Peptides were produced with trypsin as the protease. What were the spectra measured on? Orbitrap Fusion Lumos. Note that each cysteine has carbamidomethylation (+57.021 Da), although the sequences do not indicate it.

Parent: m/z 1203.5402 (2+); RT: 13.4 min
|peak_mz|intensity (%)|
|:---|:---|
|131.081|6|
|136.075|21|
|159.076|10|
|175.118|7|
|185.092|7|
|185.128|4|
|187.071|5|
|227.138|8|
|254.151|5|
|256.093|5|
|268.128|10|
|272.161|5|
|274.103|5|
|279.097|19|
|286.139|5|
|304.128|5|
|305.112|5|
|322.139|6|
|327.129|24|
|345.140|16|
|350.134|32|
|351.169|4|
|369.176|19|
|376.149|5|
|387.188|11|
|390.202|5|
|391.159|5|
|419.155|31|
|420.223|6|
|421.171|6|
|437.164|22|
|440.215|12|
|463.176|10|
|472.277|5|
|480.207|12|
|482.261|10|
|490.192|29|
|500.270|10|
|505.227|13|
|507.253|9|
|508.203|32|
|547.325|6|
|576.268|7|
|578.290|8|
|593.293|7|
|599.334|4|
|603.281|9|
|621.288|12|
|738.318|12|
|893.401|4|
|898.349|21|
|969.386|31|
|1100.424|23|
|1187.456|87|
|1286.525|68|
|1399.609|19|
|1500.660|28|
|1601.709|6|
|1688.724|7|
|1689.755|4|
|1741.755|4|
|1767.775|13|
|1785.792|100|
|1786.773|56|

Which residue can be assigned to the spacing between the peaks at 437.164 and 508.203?
The residue matching the gap of 71.039 is alanine (A), residue mass 71.037.

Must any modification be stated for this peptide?
No reportable modification.

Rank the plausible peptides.
- SAYDALPSTTIVSMACCASGSTR | 0.99

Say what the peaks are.
y1+ at 175.12; y4+ at 420.22; y5+ at 507.25; y6+ at 578.29; y7+ at 738.32; y8+ at 898.35; y9+ at 969.39; y10+ at 1100.42; y11+ at 1187.46; y12+ at 1286.53; y13+ at 1399.61; y14+ at 1500.66; y15+ at 1601.71; y16+ at 1688.72; y17+ at 1785.79; y17++ at 893.40; b2+ at 159.08; b3+ at 322.14; b4+ at 437.16; b5+ at 508.20; b6+ at 621.29; y17-H2O+ at 1767.78; b3-H2O+ at 304.13; b4-H2O+ at 419.16; b5-H2O+ at 490.19; b6-H2O+ at 603.28; a2+ at 131.08; a5+ at 480.21; a6+ at 593.29; int(PS) at 185.09; int(AL) at 185.13; int(DA) at 187.07; int(PST-H2O) at 268.13; int(YD) at 279.10; int(PST) at 286.14; int(AYD) at 350.13; int(PSTT) at 387.19; int(AYDA) at 421.17; int(PSTTI) at 500.27; imm Y at 136.08

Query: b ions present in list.
b2, b3, b4, b5 and b6.